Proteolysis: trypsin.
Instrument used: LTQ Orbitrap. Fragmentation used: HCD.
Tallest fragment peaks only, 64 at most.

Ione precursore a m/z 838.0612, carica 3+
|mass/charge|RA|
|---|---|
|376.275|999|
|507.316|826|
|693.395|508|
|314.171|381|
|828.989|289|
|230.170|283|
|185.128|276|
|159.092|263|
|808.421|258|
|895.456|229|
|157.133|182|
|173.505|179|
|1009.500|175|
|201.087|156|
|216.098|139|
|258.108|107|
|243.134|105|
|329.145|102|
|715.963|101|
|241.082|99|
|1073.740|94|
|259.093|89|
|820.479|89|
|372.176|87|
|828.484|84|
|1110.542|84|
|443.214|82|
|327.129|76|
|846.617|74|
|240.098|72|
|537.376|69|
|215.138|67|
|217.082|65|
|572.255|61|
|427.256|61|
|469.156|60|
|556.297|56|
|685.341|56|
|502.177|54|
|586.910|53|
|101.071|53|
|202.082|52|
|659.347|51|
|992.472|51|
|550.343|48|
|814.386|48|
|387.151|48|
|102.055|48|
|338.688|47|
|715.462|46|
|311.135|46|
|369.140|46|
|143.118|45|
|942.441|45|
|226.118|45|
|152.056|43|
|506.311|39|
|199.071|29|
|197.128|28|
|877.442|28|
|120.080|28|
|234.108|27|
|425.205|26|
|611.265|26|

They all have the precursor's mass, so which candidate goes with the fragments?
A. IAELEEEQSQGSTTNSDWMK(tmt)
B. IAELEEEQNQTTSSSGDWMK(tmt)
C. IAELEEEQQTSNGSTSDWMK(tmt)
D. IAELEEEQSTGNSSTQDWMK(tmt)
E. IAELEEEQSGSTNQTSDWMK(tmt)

Answer: A
Matching the b and y ions to the spectrum gives 14 for A, 11 for B, 12 for C, 11 for D and 12 for E.

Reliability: 99%
Peak assignments: y1 +K(tmt) = 376.28, y2 +M = 507.32, y3 +W = 693.40, y4 +D = 808.42, y5 +S = 895.46, y6 +N = 1009.50, y7 +T = 1110.54, b2 +IA = 185.13, b3 +E = 314.17, b4 +L = 427.26, b5 +E = 556.30, b6 +E = 685.34, b7 +E = 814.39, b8 +Q = 942.44, y3-NH3²⁺ = 338.69, y5-H2O = 877.44, y6-NH3 = 992.47, a2 = 157.13, internal-AE = 201.09, internal-NS = 202.08, internal-EL-CO = 215.14, internal-QS = 216.10, internal-EQ-H2O = 240.10, internal-EE-H2O = 241.08, internal-EL = 243.13, internal-EQ = 258.11, internal-EE = 259.09, internal-EEQ-H2O = 369.14, internal-ELE = 372.18, internal-EEQ = 387.15, internal-AELE = 443.21, imm. Q = 101.07, imm. E = 102.06, imm. W = 159.09, cleaved tag = 230.17